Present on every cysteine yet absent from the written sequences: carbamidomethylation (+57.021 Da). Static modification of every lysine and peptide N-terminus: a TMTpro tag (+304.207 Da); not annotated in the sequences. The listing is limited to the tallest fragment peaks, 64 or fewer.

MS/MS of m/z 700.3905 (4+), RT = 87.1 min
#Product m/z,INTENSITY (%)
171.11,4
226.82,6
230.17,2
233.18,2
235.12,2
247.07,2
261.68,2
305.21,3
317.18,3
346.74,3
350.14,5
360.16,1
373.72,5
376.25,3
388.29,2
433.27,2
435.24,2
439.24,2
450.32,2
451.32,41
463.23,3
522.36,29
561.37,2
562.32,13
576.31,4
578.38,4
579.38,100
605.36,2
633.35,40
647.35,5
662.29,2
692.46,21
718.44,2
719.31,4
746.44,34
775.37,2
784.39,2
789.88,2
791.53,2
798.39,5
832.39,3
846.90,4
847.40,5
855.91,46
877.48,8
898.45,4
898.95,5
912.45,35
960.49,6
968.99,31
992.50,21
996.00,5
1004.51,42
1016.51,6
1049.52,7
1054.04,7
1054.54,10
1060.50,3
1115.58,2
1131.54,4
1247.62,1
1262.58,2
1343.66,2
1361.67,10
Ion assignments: {"451.32": "y1", "522.36": "y2", "261.68": "y2^2", "579.38": "y3", "692.46": "y4", "346.74": "y4^2", "791.53": "y5", "376.25": "b1", "433.27": "b2", "562.32": "b3", "633.35": "b4", "746.44": "b5", "877.48": "b6", "992.50": "b7", "1049.52": "b8", "1247.62": "b10", "1361.67": "b11", "798.39": "b13^2", "855.91": "b14^2", "912.45": "b15^2", "968.99": "b16^2", "1004.51": "b17^2", "1054.04": "b18^2", "561.37": "y3-H2O", "1343.66": "b11-H2O", "789.88": "b13-NH3^2", "846.90": "b14-H2O^2", "847.40": "b14-NH3^2", "996.00": "b17-NH3^2", "605.36": "a4", "718.44": "a5", "171.11": "internal AV", "235.12": "internal PH", "247.07": "internal MD", "350.14": "internal PHD", "360.16": "internal LMD", "463.23": "internal PHDI", "576.31": "internal PHDIL", "647.35": "internal PHDILA", "662.29": "internal PTNPHD", "305.21": "tag ion", "1054.54": "b18^2 isotope"}
Candidate: AGEALMDGPTNPHDILAVLGAK
Match confidence: confident, 99%
Modified residues: only the fixed ones | Formula: C111[13C]14H206N28[15N]4O37S | Monoisotopic mass: 2797.5293 Da | Explained intensity: 88% | From protein: DNA-directed RNA polymerase subunit beta' (rpoC, Q6MJ10) | Protein's organism: Bdellovibrio bacteriovorus | Neutral mass: 2797.533 Da | Order not fixed by the main ion series: P9-T10, P12-H13

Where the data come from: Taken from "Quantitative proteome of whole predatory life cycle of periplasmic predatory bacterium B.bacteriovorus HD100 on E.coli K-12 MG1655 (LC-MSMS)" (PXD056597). Organism: Bdellovibrio bacteriovorus HD100. Sample conditions: strain: HD100 and K-12 MG1655; material: cell pellet; genotype: wild type; medium: Ca/HEPES buffer. The peptides come from proteins digested with trypsin. Run on Orbitrap Fusion Lumos.